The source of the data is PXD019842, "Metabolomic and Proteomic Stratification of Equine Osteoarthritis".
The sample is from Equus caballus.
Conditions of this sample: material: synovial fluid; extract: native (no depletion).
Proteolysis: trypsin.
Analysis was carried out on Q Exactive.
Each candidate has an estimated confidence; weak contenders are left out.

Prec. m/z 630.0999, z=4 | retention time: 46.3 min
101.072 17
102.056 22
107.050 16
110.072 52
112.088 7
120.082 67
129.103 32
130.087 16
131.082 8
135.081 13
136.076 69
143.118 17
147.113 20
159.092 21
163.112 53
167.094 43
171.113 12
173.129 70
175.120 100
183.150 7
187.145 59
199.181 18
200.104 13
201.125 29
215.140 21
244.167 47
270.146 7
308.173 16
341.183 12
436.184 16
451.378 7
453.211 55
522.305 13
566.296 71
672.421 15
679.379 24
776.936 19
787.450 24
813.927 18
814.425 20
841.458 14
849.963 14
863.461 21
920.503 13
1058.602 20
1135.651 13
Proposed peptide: TLLH[Carbamidomethyl]TNVEFNRPFVLIIYDR
How sure: 60%
Other possibilities: [Carbamidomethyl]-TLLHTNVEFNRPFVLIIYDR - 10%; another sequence or form - 30%
Fragment matches (best match):
101.072 17 unassigned
102.056 22 immonium E
107.050 16 unassigned
110.072 52 immonium H
112.088 7 immonium R-NH3
120.082 67 immonium F
129.103 32 unassigned
130.087 16 unassigned
131.082 8 unassigned
135.081 13 unassigned
136.076 69 immonium Y
143.118 17 unassigned
147.113 20 unassigned
159.092 21 unassigned
163.112 53 unassigned
167.094 43 unassigned
171.113 12 unassigned
173.129 70 unassigned
175.120 100 y_1
183.150 7 unassigned
187.145 59 a_2
199.181 18 unassigned
200.104 13 unassigned
201.125 29 unassigned
215.140 21 b_2
244.167 47 unassigned
270.146 7 unassigned
308.173 16 internal LH[Carbamidomethyl]
341.183 12 unassigned
436.184 16 y_3-NH3
451.378 7 unassigned
453.211 55 y_3
522.305 13 b_4
566.296 71 y_4
672.421 15 unassigned
679.379 24 y_5
776.936 19 y_12 2+
787.450 24 unassigned
813.927 18 b_13 2+
814.425 20 b_13 2+ M+1
841.458 14 y_13 2+
849.963 14 unassigned
863.461 21 b_14 2+
920.503 13 unassigned
1058.602 20 unassigned
1135.651 13 y_9